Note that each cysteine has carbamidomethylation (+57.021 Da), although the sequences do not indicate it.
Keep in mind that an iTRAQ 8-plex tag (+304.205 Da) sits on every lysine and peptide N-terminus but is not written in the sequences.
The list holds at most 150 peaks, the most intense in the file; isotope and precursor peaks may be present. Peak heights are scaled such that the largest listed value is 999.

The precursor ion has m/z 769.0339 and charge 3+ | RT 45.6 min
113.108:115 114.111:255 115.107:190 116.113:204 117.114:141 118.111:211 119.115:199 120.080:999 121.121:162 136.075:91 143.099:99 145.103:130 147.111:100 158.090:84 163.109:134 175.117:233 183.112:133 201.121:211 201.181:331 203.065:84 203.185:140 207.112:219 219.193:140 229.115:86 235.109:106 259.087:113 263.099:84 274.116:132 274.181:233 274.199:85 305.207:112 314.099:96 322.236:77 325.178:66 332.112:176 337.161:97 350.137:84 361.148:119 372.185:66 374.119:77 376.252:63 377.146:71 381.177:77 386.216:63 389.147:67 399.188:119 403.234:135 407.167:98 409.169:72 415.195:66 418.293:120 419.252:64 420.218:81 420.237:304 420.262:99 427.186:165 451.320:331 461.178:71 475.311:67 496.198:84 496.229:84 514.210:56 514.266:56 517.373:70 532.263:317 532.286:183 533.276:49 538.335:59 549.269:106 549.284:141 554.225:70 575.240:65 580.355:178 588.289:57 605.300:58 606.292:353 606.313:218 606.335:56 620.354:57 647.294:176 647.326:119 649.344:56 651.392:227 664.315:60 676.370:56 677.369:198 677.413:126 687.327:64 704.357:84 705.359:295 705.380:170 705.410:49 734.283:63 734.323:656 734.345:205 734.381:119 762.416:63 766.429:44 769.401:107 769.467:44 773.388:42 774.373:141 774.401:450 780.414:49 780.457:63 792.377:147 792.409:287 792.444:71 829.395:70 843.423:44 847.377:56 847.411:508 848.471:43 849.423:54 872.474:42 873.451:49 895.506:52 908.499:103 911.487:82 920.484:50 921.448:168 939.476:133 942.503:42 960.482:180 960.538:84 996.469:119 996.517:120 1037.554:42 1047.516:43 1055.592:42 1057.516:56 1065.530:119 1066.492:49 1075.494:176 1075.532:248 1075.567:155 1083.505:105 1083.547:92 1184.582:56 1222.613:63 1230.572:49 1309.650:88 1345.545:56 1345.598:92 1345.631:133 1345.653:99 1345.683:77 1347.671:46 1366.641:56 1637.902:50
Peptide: DEGVSFGSFDILSDEEVR (0.99)
Modifications: only the fixed ones
Theoretical neutral mass: 2304.1064 Da
Precursor error: -11.5 ppm
Share of listed intensity explained: 39%
Bonds covered: 16 of 17
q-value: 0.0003
Ion assignments:
- tag reporter, 113.108
- tag reporter, 114.111
- tag reporter, 115.107
- tag reporter, 116.113
- tag reporter, 117.114
- tag reporter, 118.111
- tag reporter, 119.115
- tag reporter, 121.121
- y1-NH3, 158.090
- y1, 175.117
- int SDE-H2O, 314.099
- int SDE, 332.112
- int SFD, 350.137
- int DEE, 374.119
- y3, 403.234
- b1, 420.237
- y4-H2O, 514.266
- y4, 532.263
- b2, 549.284
- b3-H2O, 588.289
- b3, 606.313
- y5, 647.294
- b4, 705.380
- y6, 734.323
- b5-H2O, 774.401
- y14-NH3++, 792.377
- b5, 792.409
- y7-H2O, 829.395
- y7, 847.411
- a6, 911.487
- b6-H2O, 921.448
- b6, 939.476
- y8-H2O, 942.503
- y8, 960.482
- b7, 996.517
- y9-H2O, 1057.516
- b8-H2O, 1065.530
- y9, 1075.532
- b8, 1083.547
- y10, 1222.613
- y11, 1309.650
- b10, 1345.631
- y12, 1366.641

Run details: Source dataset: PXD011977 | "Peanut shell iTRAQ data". The biological material was derived from Arachis hypogaea. Conditions of this sample: run type: fraction series; material: shell; extract: high-pH reversed-phase peptide fraction; itraq channels: mixed treatment conditions. Protease used: trypsin. Recorded on TripleTOF 5600.